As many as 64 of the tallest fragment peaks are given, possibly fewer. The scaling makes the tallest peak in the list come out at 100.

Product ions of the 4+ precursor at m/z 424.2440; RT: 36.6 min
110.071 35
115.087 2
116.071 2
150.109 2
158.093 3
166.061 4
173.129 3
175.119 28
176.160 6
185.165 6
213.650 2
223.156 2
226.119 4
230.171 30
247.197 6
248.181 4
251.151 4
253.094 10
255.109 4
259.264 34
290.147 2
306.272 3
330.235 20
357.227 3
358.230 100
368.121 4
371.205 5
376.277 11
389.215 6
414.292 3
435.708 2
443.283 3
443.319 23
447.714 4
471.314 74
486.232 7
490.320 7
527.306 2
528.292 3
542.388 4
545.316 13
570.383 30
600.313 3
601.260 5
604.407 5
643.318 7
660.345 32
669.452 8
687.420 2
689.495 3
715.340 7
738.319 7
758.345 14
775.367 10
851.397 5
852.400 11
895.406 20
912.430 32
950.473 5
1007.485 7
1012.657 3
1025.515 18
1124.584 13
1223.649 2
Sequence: [TMT6plex]-QIVVIHDDRVDR
Reliability: 99%
Monoisotopic mass: 1692.9474 Da
Share of listed intensity explained: 76%
Backbone bonds with an ion: 11 of 11
Protein: Putative glycerophosphodiester phosphodiesterase YhdW (yhdW, O07592)
Species: Bacillus subtilis
Labelled peaks: y1 +R (175.119); y2 +D (290.147); y3 +V (389.215); y4 +R (545.316); y5 +D (660.345); y6 +D (775.367); y7 +H (912.430); y8 +I (1025.515); y9 +V (1124.584); y10 +V (1223.649); b1 +[TMT6plex]-Q (358.230); b2 +I (471.314); b3 +V (570.383); b4 +V (669.452); y1-NH3 (158.093); y3-H2O (371.205); y4-H2O (527.306); y4-NH3 (528.292); y5-NH3 (643.318); y6-NH3 (758.345); y7-NH3 (895.406); y7-H2O²⁺ (447.714); a1 (330.235); a2 (443.319); a3 (542.388); internal-IH-CO (223.156); internal-IH (251.151); internal-HD (253.094); internal-HDD (368.121); internal-DDRV (486.232); H immonium (110.071); cleaved tag (230.171)

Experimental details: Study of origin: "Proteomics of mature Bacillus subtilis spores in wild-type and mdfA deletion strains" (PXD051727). The sample under study is from Bacillus subtilis PY79. Sample details: strain: PY79; material: mature spores; extract: high pH reversed-phase peptide fraction; fraction: 3. The enzyme used for digestion was trypsin. The instrument used was Orbitrap Fusion.